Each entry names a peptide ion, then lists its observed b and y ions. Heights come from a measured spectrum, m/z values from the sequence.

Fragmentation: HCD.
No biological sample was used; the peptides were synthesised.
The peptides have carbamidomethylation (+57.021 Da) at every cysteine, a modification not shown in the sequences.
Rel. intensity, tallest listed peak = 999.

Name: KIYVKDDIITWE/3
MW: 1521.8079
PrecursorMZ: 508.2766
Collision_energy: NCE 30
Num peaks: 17
148.060 999 y1
242.186 60 b2
334.140 170 y2
405.250 60 b3
431.737 60 b7++
435.187 30 y3
488.279 110 b8++
504.318 140 b4
544.821 60 b9++
595.345 80 b10++
632.413 20 b5
688.385 30 b11++
747.440 10 b6
862.467 60 b7
975.551 100 b8
1088.635 50 b9
1189.683 60 b10

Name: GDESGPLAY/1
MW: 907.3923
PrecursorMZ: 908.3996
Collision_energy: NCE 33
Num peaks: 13
173.056 110 b2
182.081 80 y1
253.118 200 y2
302.098 120 b3
366.202 100 y3
389.130 130 b4
446.152 160 b5
463.255 999 y4
520.277 180 y5
543.205 120 b6
607.309 40 y6
656.289 300 b7
727.326 270 b8

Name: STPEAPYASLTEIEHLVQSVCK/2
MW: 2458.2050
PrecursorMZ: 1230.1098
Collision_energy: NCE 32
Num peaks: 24
307.143 749 y2
406.212 143 y3
415.182 107 b4
486.219 178 b5
493.244 345 y4
621.302 369 y5
720.371 404 y6
817.373 107 b8
833.455 202 y7
938.977 83 y16++
970.514 345 y8
987.504 999 y17++
1023.022 297 y18++
1099.556 357 y9
1118.536 107 b11
1136.070 785 y20++
1212.641 285 y10
1341.683 226 y11
1442.731 357 y12
1555.815 262 y13
1642.847 440 y14
1713.884 190 y15
1876.947 107 y16
1974.000 345 y17

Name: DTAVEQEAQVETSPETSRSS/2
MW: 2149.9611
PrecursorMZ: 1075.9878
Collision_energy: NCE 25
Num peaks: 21
288.119 190 b3
349.183 60 y3
387.187 220 b4
436.215 140 y4
516.230 130 b5
537.263 130 y5
644.289 120 b6
763.358 999 y7
773.331 260 b7
844.368 220 b8
850.390 480 y8
882.898 60 y16++
951.438 430 y9
972.427 220 b9
1071.495 320 b10
1080.480 819 y10
1179.549 340 y11
1200.538 90 b11
1307.607 220 y12
1378.645 190 y13
1507.687 60 y14

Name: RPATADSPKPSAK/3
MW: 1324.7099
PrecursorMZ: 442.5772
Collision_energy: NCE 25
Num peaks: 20
147.113 330 y1
218.150 90 y2
306.659 90 b6++
314.195 380 y6++
325.198 50 b3
350.175 100 b7++
357.711 749 y7++
402.235 420 y4
415.224 110 y8++
426.246 160 b4
497.283 180 b5
530.330 110 y5
554.791 60 b11++
585.312 150 y12++
590.309 380 b12++
612.310 999 b6
627.382 310 y6
699.342 490 b7
714.414 50 y7
924.490 50 b9

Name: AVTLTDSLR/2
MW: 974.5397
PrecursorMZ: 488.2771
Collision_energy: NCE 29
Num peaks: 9
171.113 320 b2
175.119 40 y1
272.160 150 b3
352.701 10 y6++
375.235 150 y3
490.262 150 y4
591.310 779 y5
704.394 320 y6
805.441 999 y7

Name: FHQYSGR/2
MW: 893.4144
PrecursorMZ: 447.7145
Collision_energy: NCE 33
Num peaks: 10
175.119 260 y1
232.140 50 y2
285.135 579 b2
319.172 70 y3
374.180 470 y6++
413.193 70 b3
482.236 440 y4
576.257 20 b4
610.294 999 y5
747.353 30 y6

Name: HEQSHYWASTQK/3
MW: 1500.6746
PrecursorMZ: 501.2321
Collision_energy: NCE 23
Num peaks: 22
147.113 250 y1
267.109 140 b2
275.171 20 y2
310.133 909 b5++
360.687 30 y6++
391.664 999 b6++
442.219 440 y7++
463.251 170 y4
482.199 100 b4
484.704 480 b7++
510.749 40 y8++
520.223 490 b8++
534.288 669 y5
563.739 180 b9++
614.263 80 b10++
618.294 140 y10++
619.258 639 b5
678.292 230 b11++
682.815 370 y11++
720.367 949 y6
782.322 200 b6
883.431 430 y7